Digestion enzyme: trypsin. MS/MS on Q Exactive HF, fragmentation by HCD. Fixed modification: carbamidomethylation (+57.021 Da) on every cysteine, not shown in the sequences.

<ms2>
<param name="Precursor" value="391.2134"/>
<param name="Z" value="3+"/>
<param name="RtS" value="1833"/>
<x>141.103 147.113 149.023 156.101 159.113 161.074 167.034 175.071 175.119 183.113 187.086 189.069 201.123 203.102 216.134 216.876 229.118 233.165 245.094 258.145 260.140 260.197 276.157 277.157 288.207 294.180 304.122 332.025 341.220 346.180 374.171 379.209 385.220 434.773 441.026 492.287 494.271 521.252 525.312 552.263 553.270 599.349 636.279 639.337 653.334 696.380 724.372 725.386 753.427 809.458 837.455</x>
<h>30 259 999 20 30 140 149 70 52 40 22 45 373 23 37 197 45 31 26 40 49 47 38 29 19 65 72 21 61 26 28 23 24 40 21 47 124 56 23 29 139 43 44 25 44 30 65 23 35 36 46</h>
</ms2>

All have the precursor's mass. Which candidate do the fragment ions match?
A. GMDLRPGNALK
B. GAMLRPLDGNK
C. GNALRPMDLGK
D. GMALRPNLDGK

GMDLRPGNALK, candidate A. Matched b and y ions by option: 6 for A, 1 for B, 2 for C and 3 for D.

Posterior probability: 0.99
Matched peaks:
147.113	y1
161.074	a2
189.069	b2
260.197	y2
434.773	y8++
492.287	y9++
599.349	y6